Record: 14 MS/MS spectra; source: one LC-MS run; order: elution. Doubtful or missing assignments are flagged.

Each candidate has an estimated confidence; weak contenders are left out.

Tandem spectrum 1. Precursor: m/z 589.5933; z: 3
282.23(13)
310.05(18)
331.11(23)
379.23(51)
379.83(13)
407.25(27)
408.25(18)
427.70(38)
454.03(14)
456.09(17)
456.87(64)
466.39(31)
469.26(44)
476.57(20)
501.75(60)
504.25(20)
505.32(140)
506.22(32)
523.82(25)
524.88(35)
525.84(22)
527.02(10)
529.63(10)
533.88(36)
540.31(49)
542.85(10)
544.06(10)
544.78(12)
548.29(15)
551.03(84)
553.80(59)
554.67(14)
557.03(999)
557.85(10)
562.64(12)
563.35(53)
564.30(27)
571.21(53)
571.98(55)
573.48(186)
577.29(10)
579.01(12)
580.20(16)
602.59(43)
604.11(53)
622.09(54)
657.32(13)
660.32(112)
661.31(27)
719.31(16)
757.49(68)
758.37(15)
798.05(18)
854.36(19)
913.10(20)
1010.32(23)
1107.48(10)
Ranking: unassigned

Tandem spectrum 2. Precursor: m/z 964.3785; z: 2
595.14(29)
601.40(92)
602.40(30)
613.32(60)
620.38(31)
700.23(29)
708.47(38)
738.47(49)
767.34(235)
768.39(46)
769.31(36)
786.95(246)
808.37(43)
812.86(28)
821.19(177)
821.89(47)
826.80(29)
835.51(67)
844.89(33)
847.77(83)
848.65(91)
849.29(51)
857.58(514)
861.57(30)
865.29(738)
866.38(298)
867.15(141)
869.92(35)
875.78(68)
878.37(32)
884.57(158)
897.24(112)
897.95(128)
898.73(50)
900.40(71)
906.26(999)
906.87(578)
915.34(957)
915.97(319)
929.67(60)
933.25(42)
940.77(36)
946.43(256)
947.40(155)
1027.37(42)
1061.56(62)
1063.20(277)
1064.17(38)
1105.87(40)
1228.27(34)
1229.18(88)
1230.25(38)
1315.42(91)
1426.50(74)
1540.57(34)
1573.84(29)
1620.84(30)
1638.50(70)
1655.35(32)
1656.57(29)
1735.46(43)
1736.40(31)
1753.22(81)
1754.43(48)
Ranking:
#1 TSS(+79.97)KESS(+79.97)PVPS(+79.97)PTLDR [0.75]
#2 TS(+79.97)SKESS(+79.97)PVPS(+79.97)PTLDR [0.15]
#3 T(+79.97)SSKESS(+79.97)PVPS(+79.97)PTLDR [0.05]
Assigned peaks for the first candidate: 915.34: precursor-H3PO4 2+ | 865.29: y7 | 1063.20: b9 | 946.43: y8-H2O | 786.95: y13 2+ | 767.34: y7-H3PO4 | 821.19: y14-H3PO4 2+ | 947.40: y8-H2O isotope | 867.15: b7 | 601.40: y5 | 1315.42: y11 | 1426.50: y12-H2O | 1638.50: b14 | 1061.56: y9 | 849.29: b7-H2O | 768.39: y7-H3PO4 isotope | 1735.46: b15-H2O | 1064.17: b9 isotope | 1540.57: b14-H3PO4 | 1736.40: b15-H2O isotope | 602.40: y5 isotope | 700.23: b6 | 595.14: b5-H2O

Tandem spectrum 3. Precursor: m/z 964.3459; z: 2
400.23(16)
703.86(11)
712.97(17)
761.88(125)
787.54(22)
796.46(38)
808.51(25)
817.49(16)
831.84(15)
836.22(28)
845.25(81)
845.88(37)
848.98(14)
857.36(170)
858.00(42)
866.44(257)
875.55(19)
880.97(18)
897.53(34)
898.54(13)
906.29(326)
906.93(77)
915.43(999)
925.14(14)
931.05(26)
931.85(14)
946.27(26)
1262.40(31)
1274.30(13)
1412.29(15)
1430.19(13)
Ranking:
#1 S(+79.97)AS(+79.97)PYPTHC(+57.02)LSS(+79.97)PQR [0.80]
#2 S(+79.97)AS(+79.97)PYPTHC(+57.02)LS(+79.97)SPQR [0.15]
Assigned peaks for the first candidate: 915.43: precursor-H3PO4 2+ | 761.88: y12 2+ | 845.25: y13 2+ | 796.46: y13-H3PO4 2+ | 1262.40: y10 | 400.23: y3

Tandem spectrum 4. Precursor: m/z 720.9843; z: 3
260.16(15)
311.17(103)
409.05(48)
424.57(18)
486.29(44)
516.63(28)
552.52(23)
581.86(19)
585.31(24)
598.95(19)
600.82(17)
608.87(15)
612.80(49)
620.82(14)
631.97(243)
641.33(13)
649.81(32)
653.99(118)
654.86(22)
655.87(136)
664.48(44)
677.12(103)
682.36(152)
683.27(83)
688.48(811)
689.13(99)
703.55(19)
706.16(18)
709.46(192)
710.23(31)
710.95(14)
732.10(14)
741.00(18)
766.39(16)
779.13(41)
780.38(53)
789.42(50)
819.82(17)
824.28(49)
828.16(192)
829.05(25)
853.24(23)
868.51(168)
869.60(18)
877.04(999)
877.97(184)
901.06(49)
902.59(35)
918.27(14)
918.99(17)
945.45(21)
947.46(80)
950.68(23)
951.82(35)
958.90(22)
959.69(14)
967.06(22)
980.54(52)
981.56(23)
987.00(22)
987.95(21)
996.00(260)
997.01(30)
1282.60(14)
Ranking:
#1 GIGT(+79.97)PPNTT(+79.97)PIKNGS(+79.97)PEIK [0.65]
#2 GIGT(+79.97)PPNT(+79.97)TPIKNGS(+79.97)PEIK [0.30]
Assigned peaks for the first candidate: 877.04: y15 2+ | 688.48: precursor-H3PO4 3+ | 996.00: y17 2+ | 828.16: y15-H3PO4 2+ or y14 2+ | 311.17: b4-H3PO4 | 677.12: b13-H3PO4 2+ | 689.13: a7 | 789.42: b15-H3PO4 2+ | 824.28: y7 | 409.05: b4 | 486.29: y4 | 902.59: b17-H3PO4 2+ | 987.00: y17-H2O 2+

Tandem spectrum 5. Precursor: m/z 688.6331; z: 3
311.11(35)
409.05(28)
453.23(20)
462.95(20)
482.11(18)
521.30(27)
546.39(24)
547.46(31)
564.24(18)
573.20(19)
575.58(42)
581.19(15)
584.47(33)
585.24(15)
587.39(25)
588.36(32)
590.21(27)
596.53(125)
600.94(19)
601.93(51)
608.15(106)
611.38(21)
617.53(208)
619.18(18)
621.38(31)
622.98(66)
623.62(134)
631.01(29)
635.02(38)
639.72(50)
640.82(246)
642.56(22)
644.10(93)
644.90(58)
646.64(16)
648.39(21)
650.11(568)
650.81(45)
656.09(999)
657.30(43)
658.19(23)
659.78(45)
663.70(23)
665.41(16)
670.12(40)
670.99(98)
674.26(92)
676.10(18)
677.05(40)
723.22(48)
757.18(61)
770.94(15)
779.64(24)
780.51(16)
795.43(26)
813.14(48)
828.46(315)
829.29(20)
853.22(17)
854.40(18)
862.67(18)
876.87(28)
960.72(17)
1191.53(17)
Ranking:
#1 SGPS(+79.97)PLSS(+79.97)PNGKLTVAS(+79.97)PK [0.60]
#2 S(+79.97)GPSPLSS(+79.97)PNGKLTVAS(+79.97)PK [0.15]
#3 SGPS(+79.97)PLS(+79.97)SPNGKLTVAS(+79.97)PK [0.15]
Assigned peaks for the first candidate: 656.09: precursor-H3PO4 3+ | 828.46: y15 2+ | 640.82: y17 3+ | 596.53: y11 2+ | 670.99: y12-H2O 2+ | 674.26: y13-H3PO4 2+ | 311.11: b4-H3PO4 | 584.47: y6-H3PO4 | 547.46: y11-H3PO4 2+ | 631.01: y12-H3PO4 2+ | 409.05: b4 | 521.30: b6-H3PO4 | 795.43: y7

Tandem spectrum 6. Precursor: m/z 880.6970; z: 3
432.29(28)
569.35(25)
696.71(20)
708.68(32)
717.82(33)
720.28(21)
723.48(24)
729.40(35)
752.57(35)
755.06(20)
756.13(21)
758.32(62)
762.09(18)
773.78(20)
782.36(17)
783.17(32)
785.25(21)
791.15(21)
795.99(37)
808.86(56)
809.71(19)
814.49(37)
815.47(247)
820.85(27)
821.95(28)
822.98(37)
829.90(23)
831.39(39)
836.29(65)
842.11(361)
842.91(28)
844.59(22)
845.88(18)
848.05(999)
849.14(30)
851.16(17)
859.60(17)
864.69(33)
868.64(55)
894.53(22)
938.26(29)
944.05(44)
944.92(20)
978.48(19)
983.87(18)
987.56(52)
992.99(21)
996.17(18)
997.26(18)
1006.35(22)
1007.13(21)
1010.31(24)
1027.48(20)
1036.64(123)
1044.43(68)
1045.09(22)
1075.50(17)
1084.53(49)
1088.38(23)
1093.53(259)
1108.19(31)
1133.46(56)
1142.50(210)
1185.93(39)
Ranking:
#1 VGLSPDSPAGDRNS(+79.97)VGS(+79.97)EGS(+79.97)VGSIR [0.75]
#2 VGLSPDS(+79.97)PAGDRNSVGS(+79.97)EGS(+79.97)VGSIR [0.10]
#3 VGLSPDSPAGDRNS(+79.97)VGS(+79.97)EGSVGS(+79.97)IR [0.05]
Assigned peaks for the first candidate: 848.05: precursor-H3PO4 3+ | 842.11: y24-H2O 3+ or y24-NH3 3+ | 1093.53: y21-H3PO4 2+ | 815.47: y24-H3PO4 3+ | 1142.50: y21 2+ | 1036.64: y19 2+ | 987.56: y19-H3PO4 2+ | 1084.53: b22-H3PO4 2+ | 1185.93: y22 2+ | 831.39: y15-H3PO4 2+ | 432.29: y4 | 569.35: b6 | 1010.31: y10-H3PO4 | 829.90: b17-H3PO4 2+ | 894.53: b18-H3PO4 2+ | 1045.09: y20-H3PO4 2+ | 1006.35: b20-H3PO4 2+ | 992.99: y18 2+ | 773.78: y14-H3PO4 2+

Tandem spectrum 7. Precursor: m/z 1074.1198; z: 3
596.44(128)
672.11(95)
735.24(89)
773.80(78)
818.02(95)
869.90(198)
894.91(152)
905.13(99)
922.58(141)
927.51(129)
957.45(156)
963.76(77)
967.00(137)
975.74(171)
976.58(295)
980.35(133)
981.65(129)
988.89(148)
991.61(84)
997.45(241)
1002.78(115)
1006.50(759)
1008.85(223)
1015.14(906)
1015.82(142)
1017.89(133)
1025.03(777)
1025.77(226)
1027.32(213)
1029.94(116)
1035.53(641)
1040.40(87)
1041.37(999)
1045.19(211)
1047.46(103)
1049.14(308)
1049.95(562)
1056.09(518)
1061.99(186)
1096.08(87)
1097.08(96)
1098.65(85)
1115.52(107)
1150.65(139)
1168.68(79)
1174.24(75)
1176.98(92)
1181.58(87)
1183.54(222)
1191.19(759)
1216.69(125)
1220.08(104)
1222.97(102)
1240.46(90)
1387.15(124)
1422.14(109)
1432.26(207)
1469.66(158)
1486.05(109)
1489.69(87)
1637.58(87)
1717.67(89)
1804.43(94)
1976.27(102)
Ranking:
#1 TNLTSQSSATSLPGSPGS(+79.97)PGS(+79.97)PGSPGS(+79.97)PGSVPK [0.25]
#2 TNLTSQSSATSLPGSPGS(+79.97)PGS(+79.97)PGS(+79.97)PGSPGSVPK [0.05]
#3 TNLTSQSSATSLPGSPGS(+79.97)PGSPGS(+79.97)PGS(+79.97)PGSVPK [0.05]
Assigned peaks for the first candidate: 1041.37: precursor-H3PO4 3+ | 1015.14: y21 2+ | 1191.19: b12 | 1049.14: y11 | 1432.26: b15 | 894.91: y18 2+ | 988.89: b21-H3PO4 2+ | 967.00: y20 2+ | 1115.52: y23 2+ | 905.13: y9 | 818.02: y16 2+ | 1174.24: b12-NH3

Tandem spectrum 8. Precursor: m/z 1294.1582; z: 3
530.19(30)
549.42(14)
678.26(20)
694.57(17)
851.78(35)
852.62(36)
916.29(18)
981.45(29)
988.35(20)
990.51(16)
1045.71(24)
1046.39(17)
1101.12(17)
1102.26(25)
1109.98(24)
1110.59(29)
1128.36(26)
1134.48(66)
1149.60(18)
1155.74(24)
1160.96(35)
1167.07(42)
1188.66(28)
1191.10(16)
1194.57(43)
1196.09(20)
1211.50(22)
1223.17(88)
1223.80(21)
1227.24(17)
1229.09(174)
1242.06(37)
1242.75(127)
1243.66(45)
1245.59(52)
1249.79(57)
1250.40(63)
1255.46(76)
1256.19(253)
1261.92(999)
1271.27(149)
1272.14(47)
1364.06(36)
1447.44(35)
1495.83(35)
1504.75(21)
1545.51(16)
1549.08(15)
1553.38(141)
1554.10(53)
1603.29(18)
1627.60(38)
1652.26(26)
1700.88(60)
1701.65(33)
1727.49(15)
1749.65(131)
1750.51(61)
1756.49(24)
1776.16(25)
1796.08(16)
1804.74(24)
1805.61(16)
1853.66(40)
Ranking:
#1 NST(+79.97)PS(+79.97)EPDS(+79.97)GQGPPAEEEEGEEEAAKEEAEAQGVR [0.45]
#2 NS(+79.97)TPS(+79.97)EPDS(+79.97)GQGPPAEEEEGEEEAAKEEAEAQGVR [0.30]
#3 NS(+79.97)T(+79.97)PSEPDS(+79.97)GQGPPAEEEEGEEEAAKEEAEAQGVR [0.20]
Assigned peaks for the first candidate: 1261.92: precursor-H3PO4 3+ | 1256.19: y34 3+ | 1271.27: y24 2+ | 1553.38: y29 2+ | 1749.65: y32 2+ | 1242.75: y23 2+ | 1700.88: y32-H3PO4 2+ | 1853.66: b34 2+ | 530.19: y5 | 1652.26: y31-H3PO4 2+ | 1804.74: b34-H3PO4 2+ | 1045.71: y19 2+ | 678.26: b6-H3PO4

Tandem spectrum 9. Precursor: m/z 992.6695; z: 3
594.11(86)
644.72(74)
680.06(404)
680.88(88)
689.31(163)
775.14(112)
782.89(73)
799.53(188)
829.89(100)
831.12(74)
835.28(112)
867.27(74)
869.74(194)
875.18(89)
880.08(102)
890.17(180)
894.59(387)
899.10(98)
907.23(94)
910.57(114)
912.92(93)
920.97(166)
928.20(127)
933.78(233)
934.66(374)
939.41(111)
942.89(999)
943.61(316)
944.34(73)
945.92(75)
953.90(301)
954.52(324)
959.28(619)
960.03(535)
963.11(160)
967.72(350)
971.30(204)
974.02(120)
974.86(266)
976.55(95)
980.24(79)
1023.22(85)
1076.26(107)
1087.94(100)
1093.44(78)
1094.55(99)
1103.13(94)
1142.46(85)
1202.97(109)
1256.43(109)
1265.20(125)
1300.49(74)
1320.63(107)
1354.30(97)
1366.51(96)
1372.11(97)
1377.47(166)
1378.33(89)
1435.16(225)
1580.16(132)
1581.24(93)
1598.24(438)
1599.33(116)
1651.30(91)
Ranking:
#1 FQQMDDDLPESAPES(+79.97)EGES(+79.97)EEEDDS isolated at M+1 [0.80]
Assigned peaks: 959.28: precursor-H3PO4 3+ | 1598.24: y13 | 680.06: b12-H2O 2+ | 890.17: y7 | 1377.47: b12 | 689.31: b12 2+ | 1599.33: y13 isotope | 1076.26: y9 | 1320.63: b22 2+ | 880.08: b7 | 1372.11: y11 | 1354.30: y11-H2O | 1378.33: b12 isotope | 594.11: y5 | 1142.46: b20-H3PO4 2+

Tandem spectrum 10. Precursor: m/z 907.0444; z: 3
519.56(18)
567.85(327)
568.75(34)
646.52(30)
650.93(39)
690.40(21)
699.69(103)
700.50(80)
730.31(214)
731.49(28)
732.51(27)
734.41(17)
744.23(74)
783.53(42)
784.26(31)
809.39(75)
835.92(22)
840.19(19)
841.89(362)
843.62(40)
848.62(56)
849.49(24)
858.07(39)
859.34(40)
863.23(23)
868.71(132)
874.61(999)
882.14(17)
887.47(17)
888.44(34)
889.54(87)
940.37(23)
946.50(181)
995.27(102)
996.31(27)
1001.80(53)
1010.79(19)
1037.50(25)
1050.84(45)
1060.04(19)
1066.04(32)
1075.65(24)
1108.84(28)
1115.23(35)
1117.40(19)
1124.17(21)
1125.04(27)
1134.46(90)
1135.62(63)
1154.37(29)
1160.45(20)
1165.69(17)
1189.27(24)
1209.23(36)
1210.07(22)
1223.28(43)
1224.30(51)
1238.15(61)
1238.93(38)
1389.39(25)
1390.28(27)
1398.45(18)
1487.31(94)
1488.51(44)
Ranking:
#1 SSQGLEEKS(+79.97)QS(+79.97)PS(+79.97)PPPLPEDLEK [0.85]
Order not shown by the fragments: S1-Q3, G4-L5, E6-K8, S9-Q10, P12-S13, P16-L17, P18-K23
Assigned peaks: 874.61: precursor-H3PO4 3+ | 841.89: b14 2+ | 567.85: y10 2+ | 730.31: y6 | 946.50: b17-H3PO4 2+ | 699.69: y12 2+ | 1487.31: b13-H3PO4 | 1134.46: y10 | 744.23: b13-H3PO4 2+ | 1135.62: y10 isotope | 1238.15: b22-H3PO4 2+ | 783.53: y13 2+ | 859.34: b8 | 650.93: y12-H3PO4 2+ | 1209.23: y20 2+ | 1154.37: b10 | 731.49: y6 isotope | 1037.50: y9 | 940.37: y8 | 1124.17: y18 2+

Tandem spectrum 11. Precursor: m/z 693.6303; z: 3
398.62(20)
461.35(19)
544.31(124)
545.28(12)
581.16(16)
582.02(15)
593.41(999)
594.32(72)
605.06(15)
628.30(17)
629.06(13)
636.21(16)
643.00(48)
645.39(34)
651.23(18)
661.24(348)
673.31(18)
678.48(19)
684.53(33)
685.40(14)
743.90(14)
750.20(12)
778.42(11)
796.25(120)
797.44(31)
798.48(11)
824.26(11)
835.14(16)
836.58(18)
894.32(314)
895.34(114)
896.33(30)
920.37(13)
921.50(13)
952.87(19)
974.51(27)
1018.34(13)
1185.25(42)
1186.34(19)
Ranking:
#1 LKS(+79.97)PSMAVPS(+79.97)PGWVAS(+79.97)PK [0.65]
#2 LKSPS(+79.97)MAVPS(+79.97)PGWVAS(+79.97)PK [0.25]
Assigned peaks for the first candidate: 593.41: y10 2+ | 661.24: precursor-H3PO4 3+ | 894.32: b8 | 544.31: y10-H3PO4 2+ | 796.25: b8-H3PO4 | 895.34: b8 isotope | 643.00: y11 2+ | 1185.25: y10 | 797.44: b8-H3PO4 isotope

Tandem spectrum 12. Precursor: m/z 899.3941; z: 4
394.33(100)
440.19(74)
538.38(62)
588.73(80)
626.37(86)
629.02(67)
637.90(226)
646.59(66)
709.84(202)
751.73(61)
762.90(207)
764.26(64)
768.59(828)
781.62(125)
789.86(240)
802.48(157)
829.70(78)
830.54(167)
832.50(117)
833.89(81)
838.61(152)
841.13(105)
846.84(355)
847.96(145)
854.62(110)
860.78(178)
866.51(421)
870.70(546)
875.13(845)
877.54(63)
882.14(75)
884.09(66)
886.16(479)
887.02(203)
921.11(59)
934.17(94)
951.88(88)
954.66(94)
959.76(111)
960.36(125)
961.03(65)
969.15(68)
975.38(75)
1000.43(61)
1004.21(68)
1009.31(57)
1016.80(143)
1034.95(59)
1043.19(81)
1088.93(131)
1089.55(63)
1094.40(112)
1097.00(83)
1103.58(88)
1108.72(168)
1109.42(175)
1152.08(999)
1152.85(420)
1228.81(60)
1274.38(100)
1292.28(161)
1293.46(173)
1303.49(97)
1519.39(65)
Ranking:
#1 AQAPTS(+79.97)PPC(+57.02)NSTPSSLLLNC(+57.02)S(+79.97)PSLS(+79.97)PLHPAPR [0.55]
#2 AQAPTS(+79.97)PPC(+57.02)NSTPSSLLLNC(+57.02)S(+79.97)PS(+79.97)LSPLHPAPR [0.10]
#3 AQAPT(+79.97)SPPC(+57.02)NSTPSSLLLNC(+57.02)S(+79.97)PSLS(+79.97)PLHPAPR [0.05]
#4 AQAPTS(+79.97)PPC(+57.02)NSTPSSLLLNC(+57.02)SPS(+79.97)LS(+79.97)PLHPAPR [0.05]
Assigned peaks for the first candidate: 1152.08: y20 2+ | 875.13: precursor-H3PO4 4+ | 768.59: y20 3+ | 846.84: y14 2+ or b17-H3PO4 2+ | 789.86: b16-H3PO4 2+ or y13 2+ | 709.84: y12 2+ | 802.48: y21 3+ or a8 | 1016.80: y17 2+ | 1088.93: b20 2+ | 959.76: y16 2+ or b19-H3PO4 2+ | 854.62: y15-H3PO4 2+ | 394.33: y7 2+ | 1274.38: b12-H2O | 1303.49: y23 2+ | 1103.58: y19 2+ | 951.88: b18 2+ | 626.37: y11 2+ | 440.19: y4 | 538.38: b6-H3PO4

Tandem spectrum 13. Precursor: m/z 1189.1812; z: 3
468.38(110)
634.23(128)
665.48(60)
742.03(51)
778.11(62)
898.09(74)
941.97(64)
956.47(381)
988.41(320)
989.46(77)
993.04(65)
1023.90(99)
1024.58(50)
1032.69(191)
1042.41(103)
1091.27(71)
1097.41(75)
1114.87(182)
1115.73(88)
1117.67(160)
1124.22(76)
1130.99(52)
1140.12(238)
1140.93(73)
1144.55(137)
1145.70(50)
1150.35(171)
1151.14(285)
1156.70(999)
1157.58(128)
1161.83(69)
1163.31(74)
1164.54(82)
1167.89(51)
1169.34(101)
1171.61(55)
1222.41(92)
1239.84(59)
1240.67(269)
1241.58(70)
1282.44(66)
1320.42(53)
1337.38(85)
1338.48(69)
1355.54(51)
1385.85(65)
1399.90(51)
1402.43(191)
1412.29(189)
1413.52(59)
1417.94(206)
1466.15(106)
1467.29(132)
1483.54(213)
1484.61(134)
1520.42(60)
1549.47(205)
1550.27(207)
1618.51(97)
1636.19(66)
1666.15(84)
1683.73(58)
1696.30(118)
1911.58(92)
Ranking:
#1 LTPRPS(+79.97)PS(+79.97)PMIESTPMSIAGDAT(+79.97)PLLDEMDR [0.45]
#2 LT(+79.97)PRPSPS(+79.97)PMIESTPMSIAGDAT(+79.97)PLLDEMDR [0.25]
#3 LT(+79.97)PRPS(+79.97)PSPMIESTPMSIAGDAT(+79.97)PLLDEMDR [0.05]
Assigned peaks for the first candidate: 1156.70: precursor-H3PO4 3+ | 956.47: y17 2+ | 988.41: y8 | 1240.67: b23-H3PO4 2+ or y10 | 1483.54: y13 | 1417.94: y25 2+ | 1549.47: y27 2+ | 1402.43: b26-H3PO4 2+ | 1412.29: y12 | 1114.87: y20 2+ or b21-H3PO4 2+ | 1150.35: b22-H3PO4 2+ | 1484.61: y13 isotope | 634.23: b6-H3PO4 | 1696.30: b30 2+ | 468.38: b4 | 1042.41: b18 2+ | 1169.34: y9 | 1618.51: y28-H2O 2+ | 1911.58: y17 | 1222.41: y10-H2O | 1337.38: b11 or y11-H2O | 989.46: y8 isotope | 993.04: b18-H3PO4 2+ | 941.97: b16 2+ | 778.11: y6 | 1683.73: y15 | 1171.61: y21 2+ | 1355.54: y11

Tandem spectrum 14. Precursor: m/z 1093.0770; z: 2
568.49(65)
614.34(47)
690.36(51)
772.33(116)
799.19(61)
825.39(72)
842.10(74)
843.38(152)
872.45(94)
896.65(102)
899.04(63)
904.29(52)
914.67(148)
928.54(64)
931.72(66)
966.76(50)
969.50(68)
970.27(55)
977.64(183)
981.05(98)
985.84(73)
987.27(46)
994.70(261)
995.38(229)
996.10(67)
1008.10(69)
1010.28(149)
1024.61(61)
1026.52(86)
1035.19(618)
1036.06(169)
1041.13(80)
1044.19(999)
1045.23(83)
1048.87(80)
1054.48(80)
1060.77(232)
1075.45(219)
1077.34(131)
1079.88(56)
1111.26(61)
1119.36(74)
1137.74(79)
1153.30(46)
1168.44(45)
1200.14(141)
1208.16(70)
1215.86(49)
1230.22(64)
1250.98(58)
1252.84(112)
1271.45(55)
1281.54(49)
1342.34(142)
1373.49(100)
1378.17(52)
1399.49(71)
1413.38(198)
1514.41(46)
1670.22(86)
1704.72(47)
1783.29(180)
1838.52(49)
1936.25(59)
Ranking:
#1 (+43.01)-AVLDVAETGTEAAAATGVIGGIR [0.40]
Assigned peaks: 1413.38: b15 | 843.38: y9 | 1342.34: b14 | 772.33: y8 | 872.45: y19 2+ | 842.10: b8 | 825.39: y9-H2O | 1111.26: b11-H2O | 1271.45: b13 | 614.34: y6 | 1514.41: b16 | 1168.44: y13-NH3

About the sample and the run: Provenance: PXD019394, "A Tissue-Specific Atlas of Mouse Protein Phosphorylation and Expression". Biological source: Mus musculus. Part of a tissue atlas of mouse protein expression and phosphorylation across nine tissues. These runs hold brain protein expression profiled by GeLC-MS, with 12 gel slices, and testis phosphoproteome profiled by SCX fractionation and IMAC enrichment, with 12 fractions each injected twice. Digestion was done with trypsin. Acquisition: CID on LTQ Orbitrap. The fragment scans are low resolution (about ±0.5 m/z).